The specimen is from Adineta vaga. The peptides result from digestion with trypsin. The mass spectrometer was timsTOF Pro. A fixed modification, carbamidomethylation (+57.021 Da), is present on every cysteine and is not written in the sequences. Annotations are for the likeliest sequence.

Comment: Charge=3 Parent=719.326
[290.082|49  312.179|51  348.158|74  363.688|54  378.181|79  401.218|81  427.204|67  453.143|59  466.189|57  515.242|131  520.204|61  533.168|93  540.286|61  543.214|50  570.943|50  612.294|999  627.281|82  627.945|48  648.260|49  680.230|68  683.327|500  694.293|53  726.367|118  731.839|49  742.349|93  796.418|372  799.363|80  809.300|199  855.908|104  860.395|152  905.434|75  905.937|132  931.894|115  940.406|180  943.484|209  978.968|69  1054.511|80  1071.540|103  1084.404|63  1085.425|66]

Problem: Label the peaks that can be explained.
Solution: 378.181 (y3); 515.242 (y4); 612.294 (y5); 683.327 (y6); 796.418 (y7); 943.484 (y8); 1071.540 (y9); 731.839 (y12++); 860.395 (y14++); 940.406 (y15++); 694.293 (b5); 809.300 (b6); 1085.425 (b8); 1054.511 (y9-NH3); 931.894 (y15-NH3++); 290.082 (int CE); 453.143 (int YCE); 466.189 (int APHC); 520.204 (int EQDF); 533.168 (int CEQD)

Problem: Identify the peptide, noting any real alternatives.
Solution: {"LYCEQDFEQFLAPHCAK": "99%"}

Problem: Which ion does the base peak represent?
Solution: m/z 612.294 is y5: the last 5 residues (PHCAK), charge 1+.

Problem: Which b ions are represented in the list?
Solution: b5, b6 and b8.